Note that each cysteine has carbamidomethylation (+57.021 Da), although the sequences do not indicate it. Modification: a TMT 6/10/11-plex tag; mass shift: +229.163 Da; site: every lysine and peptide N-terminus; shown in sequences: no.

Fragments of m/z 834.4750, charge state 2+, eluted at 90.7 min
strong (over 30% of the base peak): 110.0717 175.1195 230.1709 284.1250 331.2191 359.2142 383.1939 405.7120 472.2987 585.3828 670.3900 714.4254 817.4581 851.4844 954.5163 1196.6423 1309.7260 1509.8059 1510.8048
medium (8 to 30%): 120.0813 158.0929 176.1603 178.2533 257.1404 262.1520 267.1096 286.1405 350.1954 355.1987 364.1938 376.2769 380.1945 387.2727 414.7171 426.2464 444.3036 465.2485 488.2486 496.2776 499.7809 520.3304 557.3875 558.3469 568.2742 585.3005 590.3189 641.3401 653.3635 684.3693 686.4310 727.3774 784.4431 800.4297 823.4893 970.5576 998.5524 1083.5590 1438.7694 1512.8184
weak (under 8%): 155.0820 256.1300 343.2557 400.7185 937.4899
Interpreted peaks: y1 at 175.1195, y3 at 387.2727, y6 at 670.3900, y7 at 817.4581, y8 at 954.5163, y9 at 1083.5590, y10 at 1196.6423, y11 at 1309.7260, b1 at 359.2142, b2 at 472.2987, b3 at 585.3828, b4 at 714.4254, b5 at 851.4844, b6 at 998.5524, b6²⁺ at 499.7809, b9²⁺ at 641.3401, y1-NH3 at 158.0929, y6-NH3 at 653.3635, y7-NH3 at 800.4297, y7-NH3²⁺ at 400.7185, y8-NH3 at 937.4899, y10-NH3²⁺ at 590.3189, a1 at 331.2191, a2 at 444.3036, a3 at 557.3875, a4 at 686.4310, a5 at 823.4893, a6 at 970.5576, internal PG at 155.0820, internal EH at 267.1096, internal PGE at 284.1250, internal GEV at 286.1405, internal LEH at 380.1945, internal PGEV at 383.1939, internal PGEVI at 496.2776, imm(H) at 110.0717, imm(F) at 120.0813, intact tag at 230.1709
Rank 1: EILEHFPGEVIR (confident)
Elemental formula: C74[13C]4H123N18[15N]O21
Calculated mass: 1666.9245 Da
Mass error: +6.5 ppm
Explained intensity: 72%
Cleavages seen: 8 of 11
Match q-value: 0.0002
Source protein: Cysteine--tRNA ligase (cysS, B8G1U2)
Taxon: Desulfitobacterium hafniense

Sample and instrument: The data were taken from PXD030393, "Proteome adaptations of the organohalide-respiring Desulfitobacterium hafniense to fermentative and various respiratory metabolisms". The specimen is from Desulfitobacterium hafniense DCB-2. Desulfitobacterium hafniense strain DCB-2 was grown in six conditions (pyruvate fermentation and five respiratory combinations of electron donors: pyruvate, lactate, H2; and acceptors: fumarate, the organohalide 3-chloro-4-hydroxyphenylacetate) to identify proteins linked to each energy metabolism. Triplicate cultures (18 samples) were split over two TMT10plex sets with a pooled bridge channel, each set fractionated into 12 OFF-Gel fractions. Sample details: strain: DCB-2; material: cells; extract: OFF-Gel peptide fraction; fraction: 02. Digestion: trypsin. Peptides were fragmented with HCD and the spectra were recorded on Orbitrap Fusion Lumos.